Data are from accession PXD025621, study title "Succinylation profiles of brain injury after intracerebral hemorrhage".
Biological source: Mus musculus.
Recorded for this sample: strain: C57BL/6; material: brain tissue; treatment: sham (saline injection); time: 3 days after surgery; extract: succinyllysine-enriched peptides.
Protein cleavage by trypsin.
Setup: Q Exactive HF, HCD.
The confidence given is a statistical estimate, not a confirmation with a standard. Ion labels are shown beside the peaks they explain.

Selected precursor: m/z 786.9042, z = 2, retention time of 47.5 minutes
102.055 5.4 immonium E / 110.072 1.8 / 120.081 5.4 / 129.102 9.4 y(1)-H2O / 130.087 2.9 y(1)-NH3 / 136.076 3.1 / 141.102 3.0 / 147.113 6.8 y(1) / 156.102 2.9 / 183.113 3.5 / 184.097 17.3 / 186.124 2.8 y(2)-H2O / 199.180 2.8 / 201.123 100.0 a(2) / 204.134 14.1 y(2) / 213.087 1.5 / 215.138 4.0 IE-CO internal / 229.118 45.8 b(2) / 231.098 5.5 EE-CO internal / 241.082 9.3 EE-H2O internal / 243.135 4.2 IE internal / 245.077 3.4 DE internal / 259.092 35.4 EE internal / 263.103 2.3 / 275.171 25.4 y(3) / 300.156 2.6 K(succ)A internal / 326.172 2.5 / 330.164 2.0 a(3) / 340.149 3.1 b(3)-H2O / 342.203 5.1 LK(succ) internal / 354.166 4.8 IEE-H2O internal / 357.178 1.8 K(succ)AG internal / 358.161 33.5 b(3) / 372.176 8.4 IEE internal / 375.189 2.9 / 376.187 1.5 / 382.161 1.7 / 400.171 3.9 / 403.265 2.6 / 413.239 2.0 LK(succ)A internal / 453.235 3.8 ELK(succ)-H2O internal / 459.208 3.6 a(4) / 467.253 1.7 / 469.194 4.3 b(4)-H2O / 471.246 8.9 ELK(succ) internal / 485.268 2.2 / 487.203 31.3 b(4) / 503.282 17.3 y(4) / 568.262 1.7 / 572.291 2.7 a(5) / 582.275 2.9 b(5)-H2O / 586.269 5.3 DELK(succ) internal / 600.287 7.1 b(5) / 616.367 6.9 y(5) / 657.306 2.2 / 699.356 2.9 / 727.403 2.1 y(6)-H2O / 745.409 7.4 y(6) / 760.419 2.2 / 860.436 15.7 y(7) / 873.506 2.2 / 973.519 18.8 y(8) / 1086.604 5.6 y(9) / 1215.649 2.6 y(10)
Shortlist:
1) DIEEIIDELK(succ)AGK (confidence 99%)
Mods: succinylation on K10; Elemental formula: C68H113N15O27; Share of listed intensity explained: 87%; Bonds covered: 11 of 12; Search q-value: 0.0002; Protein match: NADH dehydrogenase [ubiquinone] flavoprotein 2, mitochondrial (Ndufv2, Q9D6J6); Organism: Mus musculus; Observed mass: 1571.794 Da